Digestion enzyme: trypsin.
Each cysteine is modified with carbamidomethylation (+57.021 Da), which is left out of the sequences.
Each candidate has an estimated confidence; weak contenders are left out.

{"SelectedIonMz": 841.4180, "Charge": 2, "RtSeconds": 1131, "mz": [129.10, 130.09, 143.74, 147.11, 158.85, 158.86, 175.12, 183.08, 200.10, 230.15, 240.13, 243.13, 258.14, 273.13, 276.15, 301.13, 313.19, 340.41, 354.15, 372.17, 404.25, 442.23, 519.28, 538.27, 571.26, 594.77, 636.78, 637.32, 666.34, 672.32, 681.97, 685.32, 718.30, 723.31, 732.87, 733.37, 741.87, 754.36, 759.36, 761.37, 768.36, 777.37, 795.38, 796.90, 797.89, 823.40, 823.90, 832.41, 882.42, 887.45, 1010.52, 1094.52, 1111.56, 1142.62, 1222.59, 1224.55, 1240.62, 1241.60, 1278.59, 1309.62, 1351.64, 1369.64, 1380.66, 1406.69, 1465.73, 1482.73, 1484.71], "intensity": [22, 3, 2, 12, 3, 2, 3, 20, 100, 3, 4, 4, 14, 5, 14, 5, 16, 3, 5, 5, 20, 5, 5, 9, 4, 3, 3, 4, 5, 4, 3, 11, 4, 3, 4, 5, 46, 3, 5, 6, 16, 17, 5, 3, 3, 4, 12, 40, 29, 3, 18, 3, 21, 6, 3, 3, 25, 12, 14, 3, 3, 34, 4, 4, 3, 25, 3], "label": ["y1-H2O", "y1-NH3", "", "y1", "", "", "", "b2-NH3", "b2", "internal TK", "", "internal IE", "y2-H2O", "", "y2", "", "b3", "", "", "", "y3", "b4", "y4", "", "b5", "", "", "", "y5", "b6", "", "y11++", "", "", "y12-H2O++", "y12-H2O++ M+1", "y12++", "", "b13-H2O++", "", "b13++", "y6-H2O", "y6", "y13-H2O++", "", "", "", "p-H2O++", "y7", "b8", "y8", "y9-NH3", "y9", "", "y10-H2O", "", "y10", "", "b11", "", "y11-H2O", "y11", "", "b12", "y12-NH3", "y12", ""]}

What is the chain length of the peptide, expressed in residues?
14 amino acid residues.

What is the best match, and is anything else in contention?
#1 AQIEETKSEFDKEK: high